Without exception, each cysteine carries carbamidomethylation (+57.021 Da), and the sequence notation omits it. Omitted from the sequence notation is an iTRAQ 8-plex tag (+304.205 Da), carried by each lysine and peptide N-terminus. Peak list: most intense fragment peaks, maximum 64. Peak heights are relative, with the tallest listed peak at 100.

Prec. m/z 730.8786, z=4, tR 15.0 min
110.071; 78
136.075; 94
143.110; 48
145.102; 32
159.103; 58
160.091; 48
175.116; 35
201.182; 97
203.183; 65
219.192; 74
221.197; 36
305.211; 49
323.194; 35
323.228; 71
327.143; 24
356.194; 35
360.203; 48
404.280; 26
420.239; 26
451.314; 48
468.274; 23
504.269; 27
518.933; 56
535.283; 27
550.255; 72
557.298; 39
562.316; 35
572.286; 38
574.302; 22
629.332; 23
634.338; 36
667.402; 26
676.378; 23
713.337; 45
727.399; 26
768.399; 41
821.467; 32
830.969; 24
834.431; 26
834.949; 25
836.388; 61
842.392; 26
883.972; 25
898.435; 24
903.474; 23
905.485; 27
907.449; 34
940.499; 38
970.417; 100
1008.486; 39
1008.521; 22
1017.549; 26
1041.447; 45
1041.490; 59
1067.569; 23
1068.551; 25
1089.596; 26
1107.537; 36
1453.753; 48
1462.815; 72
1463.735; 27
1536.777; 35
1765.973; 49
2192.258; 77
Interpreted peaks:
175.116  y1
550.255  y6
970.417  y10
1041.447  y11
468.274  b1
1453.753  b7
518.933  b8³⁺
834.431  b9²⁺
883.972  b10²⁺
940.499  b11²⁺
1536.777  b8-H2O
110.071  immonium H
136.075  immonium Y
305.211  intact tag
Possible peptides:
#1 YKN[Deamidated]EGHDTIVLAGAEYGSGSSR 0.75

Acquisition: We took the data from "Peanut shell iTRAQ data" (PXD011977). Species: Arachis hypogaea. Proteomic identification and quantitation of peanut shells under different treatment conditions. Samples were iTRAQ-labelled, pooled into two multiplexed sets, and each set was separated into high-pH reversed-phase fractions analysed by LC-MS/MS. The sample: run type: fraction series; material: shell; extract: high-pH reversed-phase peptide fraction; itraq channels: mixed treatment conditions. Proteins were subjected to digestion with trypsin. Source instrument: TripleTOF 5600.